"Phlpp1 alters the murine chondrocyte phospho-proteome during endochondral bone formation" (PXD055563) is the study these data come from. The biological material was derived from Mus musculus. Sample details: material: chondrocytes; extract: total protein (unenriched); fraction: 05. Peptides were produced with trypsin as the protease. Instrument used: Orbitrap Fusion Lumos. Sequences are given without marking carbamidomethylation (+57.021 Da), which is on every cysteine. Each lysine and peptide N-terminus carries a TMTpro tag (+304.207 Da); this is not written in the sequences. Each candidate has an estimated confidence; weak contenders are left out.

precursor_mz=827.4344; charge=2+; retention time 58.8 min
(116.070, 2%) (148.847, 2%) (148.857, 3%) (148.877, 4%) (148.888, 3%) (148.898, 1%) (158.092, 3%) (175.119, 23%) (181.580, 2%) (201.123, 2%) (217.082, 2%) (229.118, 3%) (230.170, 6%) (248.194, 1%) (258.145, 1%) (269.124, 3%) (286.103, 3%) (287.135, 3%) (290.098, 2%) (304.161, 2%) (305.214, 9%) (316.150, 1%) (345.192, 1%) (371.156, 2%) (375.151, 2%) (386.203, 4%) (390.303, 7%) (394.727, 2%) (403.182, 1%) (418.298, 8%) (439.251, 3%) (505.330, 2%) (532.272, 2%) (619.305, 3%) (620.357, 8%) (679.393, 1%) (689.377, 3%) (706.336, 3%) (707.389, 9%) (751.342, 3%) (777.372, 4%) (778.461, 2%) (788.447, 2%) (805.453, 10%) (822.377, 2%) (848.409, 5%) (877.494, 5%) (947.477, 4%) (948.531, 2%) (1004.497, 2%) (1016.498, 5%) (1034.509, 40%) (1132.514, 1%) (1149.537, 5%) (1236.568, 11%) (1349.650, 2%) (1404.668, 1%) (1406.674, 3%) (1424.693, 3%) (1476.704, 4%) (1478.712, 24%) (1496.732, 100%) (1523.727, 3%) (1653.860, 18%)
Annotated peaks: y1 = 175.119, y2 = 304.161, y4 = 532.272, y5 = 619.305, y6 = 706.336, y7 = 777.372, y8 = 848.409, y9 = 947.477, y10 = 1034.509, y11 = 1149.537, y12 = 1236.568, b1 = 418.298, b2 = 505.330, b3 = 620.357, b4 = 707.389, b6 = 877.494, b7 = 948.531, y1-17 = 158.092, y2-17 = 287.135, y3-17 = 386.203, y10-18 = 1016.498, y11-17 = 1132.514, b4-18 = 689.377, b5-18 = 788.447, a1 = 390.303, a4 = 679.393, parent = 1653.860, internal EV-28 = 201.123, internal SE = 217.082, internal EV = 229.118, internal SVA = 258.145, internal SDS = 290.098, internal SEV = 316.150, internal ASSE = 375.151, internal SSEV = 403.182, cleaved tag = 305.214
Putative IDs: {"LSDSVAASSEVER": 0.99}
Mods: only the fixed ones
Calculated mass: 1652.8542 Da
Bond coverage: 11 of 12
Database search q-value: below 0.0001
Precursor neutral mass: 1652.854 Da
Residues whose order the peaks leave open: E10-V11